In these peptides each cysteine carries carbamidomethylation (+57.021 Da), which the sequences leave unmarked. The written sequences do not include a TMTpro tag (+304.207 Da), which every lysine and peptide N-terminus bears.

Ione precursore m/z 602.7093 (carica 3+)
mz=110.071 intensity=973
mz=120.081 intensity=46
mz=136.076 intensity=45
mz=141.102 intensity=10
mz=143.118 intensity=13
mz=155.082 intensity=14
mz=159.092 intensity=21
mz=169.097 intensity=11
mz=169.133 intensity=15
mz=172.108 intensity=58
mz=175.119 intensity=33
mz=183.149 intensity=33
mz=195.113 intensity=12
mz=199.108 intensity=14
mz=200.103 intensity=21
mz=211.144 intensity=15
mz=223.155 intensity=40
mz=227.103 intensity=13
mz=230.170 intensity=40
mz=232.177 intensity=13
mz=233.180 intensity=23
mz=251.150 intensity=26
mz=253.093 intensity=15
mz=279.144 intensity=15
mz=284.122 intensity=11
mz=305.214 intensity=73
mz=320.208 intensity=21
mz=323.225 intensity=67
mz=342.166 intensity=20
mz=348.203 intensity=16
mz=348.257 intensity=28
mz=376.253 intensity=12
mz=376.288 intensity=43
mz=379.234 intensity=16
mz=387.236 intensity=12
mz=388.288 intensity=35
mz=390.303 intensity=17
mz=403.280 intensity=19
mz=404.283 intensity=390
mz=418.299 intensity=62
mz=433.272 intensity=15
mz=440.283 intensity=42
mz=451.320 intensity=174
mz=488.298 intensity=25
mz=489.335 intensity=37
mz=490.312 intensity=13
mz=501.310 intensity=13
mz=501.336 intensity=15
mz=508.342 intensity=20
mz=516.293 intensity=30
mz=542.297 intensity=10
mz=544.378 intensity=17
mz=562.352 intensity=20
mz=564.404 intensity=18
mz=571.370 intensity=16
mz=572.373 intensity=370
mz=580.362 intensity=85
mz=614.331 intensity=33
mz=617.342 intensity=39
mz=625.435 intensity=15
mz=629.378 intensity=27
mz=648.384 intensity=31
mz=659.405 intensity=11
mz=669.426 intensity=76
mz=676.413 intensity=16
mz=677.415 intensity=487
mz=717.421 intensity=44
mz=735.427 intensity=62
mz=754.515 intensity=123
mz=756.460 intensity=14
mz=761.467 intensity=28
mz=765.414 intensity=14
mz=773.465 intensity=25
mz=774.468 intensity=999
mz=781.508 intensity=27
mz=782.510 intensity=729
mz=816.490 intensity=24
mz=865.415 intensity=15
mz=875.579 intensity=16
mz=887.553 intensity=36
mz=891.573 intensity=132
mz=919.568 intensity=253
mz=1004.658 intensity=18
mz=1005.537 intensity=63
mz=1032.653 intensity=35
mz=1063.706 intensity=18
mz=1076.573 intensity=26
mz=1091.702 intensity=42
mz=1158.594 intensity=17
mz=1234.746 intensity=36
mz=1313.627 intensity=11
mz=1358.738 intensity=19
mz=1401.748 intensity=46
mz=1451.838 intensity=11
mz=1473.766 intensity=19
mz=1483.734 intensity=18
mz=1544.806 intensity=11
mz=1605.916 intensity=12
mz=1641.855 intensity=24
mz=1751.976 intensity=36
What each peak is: 110.07 = H immonium; 141.10 = int. PA-CO; 169.10 = int. PA; 183.15 = int. PL-CO; 195.11 = int. PP; 199.11 = int. PE-CO; 211.14 = int. PL; 223.16 = int. LH-CO; 227.10 = int. PE; 251.15 = int. LH; 305.21 = cleaved tag; 348.20 = int. PLH; 376.29 = a1; 379.23 = int. PAPL; 404.28 = b1; 451.32 = y1; 501.34 = b2; 516.29 = int. PAPLH; 544.38 = a3; 562.35 = y2-H2O; 572.37 = b3; 580.36 = y2; 629.38 = int. PAPLHL; 659.41 = y3-H2O; 669.43 = b4; 677.42 = y3; 754.52 = a5; 756.46 = y4-H2O; 774.47 = y4; 782.51 = b5; 887.55 = y5; 891.57 = a6; 919.57 = b6; 1004.66 = a7; 1032.65 = b7; 1234.75 = y8
Assignment: VPAPLHLPPEK
Reliability: confident, 99%
Alternatives: none
Modifications: only the fixed ones
Elemental formula: C73[13C]14H142N16[15N]4O20
Precursor mass error: +0.0 ppm
Backbone bonds with an ion: 10 of 10
Source protein: Huntingtin (Htt, P51111)
Organism: Rattus norvegicus
Neutral mass: 1805.106 Da

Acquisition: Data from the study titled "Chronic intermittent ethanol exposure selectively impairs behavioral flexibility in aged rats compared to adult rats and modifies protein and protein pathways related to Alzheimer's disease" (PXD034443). Biological source: Rattus norvegicus. The sample: material: hippocampus; time: aged (70 weeks old at start); tmt mix: ethanol gavage and water gavage rats; fraction: 11. Protein digestion was performed with trypsin. Analysis was carried out on Q Exactive HF.